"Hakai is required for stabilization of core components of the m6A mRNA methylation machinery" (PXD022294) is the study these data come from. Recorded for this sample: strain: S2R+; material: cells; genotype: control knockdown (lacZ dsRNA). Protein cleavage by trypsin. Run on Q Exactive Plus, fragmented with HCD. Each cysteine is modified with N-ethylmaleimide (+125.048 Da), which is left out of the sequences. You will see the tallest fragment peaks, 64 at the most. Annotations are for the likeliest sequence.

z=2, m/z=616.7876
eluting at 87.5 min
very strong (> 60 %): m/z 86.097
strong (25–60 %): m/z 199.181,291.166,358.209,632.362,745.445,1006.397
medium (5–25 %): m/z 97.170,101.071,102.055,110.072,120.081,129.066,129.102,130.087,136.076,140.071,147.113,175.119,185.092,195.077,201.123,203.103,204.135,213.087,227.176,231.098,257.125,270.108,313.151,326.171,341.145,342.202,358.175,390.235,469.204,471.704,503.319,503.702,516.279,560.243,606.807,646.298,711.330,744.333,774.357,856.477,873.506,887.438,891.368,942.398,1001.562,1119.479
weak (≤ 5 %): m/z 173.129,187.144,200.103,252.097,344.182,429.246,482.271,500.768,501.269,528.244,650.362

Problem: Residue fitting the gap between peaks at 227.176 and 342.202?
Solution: The distance between the peaks is 115.026, which fits the residue mass of aspartate (D), 115.027.

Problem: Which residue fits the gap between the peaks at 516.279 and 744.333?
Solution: gap=228.054; residue=cysteine (C) with N-ethylmaleimide; residue mass=228.057

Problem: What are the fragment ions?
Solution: 147.113 -> y1, 204.135 -> y2, 358.209 -> y4, 429.246 -> y5, 516.279 -> y6, 744.333 -> y7, 891.368 -> y8, 1006.397 -> y9, 503.702 -> y9(2+), 1119.479 -> y10, 560.243 -> y10(2+), 227.176 -> b2, 342.202 -> b3, 129.102 -> y1-H2O, 130.087 -> y1-NH3, 942.398 -> y9-CH4SO, 471.704 -> y9-CH4SO(2+), 528.244 -> y10-CH4SO(2+), 199.181 -> a2, 313.151 -> int. SAPG, 86.097 -> imm L/I

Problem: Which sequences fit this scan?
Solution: ILDM(+15.99)CSAPGGK (99%)
Probable co-eluting peptide: ETGAQIEIVSGK, 2+, precursor 616.33. Ions: 231.098 -> b2, 291.166 -> y3, 390.235 -> y4, 503.319 -> y5, 632.362 -> y6, 745.445 -> y7, 873.506 -> y8, 1001.562 -> y10